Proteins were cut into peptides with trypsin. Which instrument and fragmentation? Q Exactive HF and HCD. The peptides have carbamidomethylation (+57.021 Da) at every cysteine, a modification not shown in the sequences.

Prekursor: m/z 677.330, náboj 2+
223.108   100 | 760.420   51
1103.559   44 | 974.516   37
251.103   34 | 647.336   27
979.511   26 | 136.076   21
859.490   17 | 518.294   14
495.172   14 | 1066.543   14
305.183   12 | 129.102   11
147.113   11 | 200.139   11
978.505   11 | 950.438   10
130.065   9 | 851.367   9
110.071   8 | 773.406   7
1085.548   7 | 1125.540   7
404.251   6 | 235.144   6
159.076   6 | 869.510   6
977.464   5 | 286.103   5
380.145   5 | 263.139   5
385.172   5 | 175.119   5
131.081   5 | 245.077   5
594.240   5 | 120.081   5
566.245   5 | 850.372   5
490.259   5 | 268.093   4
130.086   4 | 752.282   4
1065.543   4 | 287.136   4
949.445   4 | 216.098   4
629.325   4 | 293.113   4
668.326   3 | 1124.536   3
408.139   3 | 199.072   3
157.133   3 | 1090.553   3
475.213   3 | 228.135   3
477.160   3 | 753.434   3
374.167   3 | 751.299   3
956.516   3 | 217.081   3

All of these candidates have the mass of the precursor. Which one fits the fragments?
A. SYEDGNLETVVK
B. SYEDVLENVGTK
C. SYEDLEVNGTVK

SYEDVLENVGTK, listed as B.

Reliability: 99%
Fragment assignments:
129.102  y1-H2O
130.086  y1-NH3
131.081  GT-CO internal
136.076  Imm-Y
147.113  y1
159.076  GT internal
217.081  ED-CO internal
223.108  a2
245.077  ED internal
251.103  b2
293.113  YE internal
305.183  y3
380.145  b3
404.251  y4
408.139  YED internal
477.160  b4-H2O
495.172  b4
518.294  y5
566.245  a5
594.240  b5
629.325  y6-H2O
647.336  y6
668.326  parent-H2O++
760.420  y7
859.490  y8
974.516  y9
1085.548  y10-H2O
1103.559  y10